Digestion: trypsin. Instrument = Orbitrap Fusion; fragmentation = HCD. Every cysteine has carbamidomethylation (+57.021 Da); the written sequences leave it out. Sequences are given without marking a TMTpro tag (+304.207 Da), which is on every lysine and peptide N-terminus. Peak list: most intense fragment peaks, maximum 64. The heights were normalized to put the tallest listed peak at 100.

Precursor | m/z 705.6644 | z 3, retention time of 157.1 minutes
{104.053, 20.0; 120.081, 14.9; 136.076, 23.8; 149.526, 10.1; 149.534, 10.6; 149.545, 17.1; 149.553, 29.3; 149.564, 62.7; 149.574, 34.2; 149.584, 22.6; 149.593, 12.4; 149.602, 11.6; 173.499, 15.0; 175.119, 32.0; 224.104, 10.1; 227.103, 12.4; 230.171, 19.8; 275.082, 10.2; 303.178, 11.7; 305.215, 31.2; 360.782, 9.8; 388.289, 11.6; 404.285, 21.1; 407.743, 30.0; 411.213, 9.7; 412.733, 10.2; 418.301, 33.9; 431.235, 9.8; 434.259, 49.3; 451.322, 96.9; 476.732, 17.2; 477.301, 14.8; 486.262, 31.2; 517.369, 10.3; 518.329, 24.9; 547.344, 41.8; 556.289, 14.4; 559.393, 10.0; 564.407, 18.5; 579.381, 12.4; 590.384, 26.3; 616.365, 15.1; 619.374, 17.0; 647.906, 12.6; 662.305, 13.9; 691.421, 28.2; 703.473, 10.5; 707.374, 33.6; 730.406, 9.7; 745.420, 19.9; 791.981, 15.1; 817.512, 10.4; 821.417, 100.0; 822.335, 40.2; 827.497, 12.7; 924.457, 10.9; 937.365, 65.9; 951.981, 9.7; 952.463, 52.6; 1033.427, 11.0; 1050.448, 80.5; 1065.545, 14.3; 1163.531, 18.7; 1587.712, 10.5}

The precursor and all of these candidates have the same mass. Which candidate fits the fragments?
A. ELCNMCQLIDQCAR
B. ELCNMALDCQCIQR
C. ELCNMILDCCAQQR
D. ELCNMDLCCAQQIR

The answer is C.

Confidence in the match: 99%
What each peak is: 104.053 imm. M, 175.119 y1, 303.178 y2, 305.215 tag ion, 431.235 y3, 434.259 b1, 547.344 b2, 662.305 y5, 707.374 b3, 821.417 b4, 822.335 y6, 924.457 a5, 937.365 y7, 952.463 b5, 1033.427 y8-NH3, 1050.448 y8, 1065.545 b6, 1163.531 y9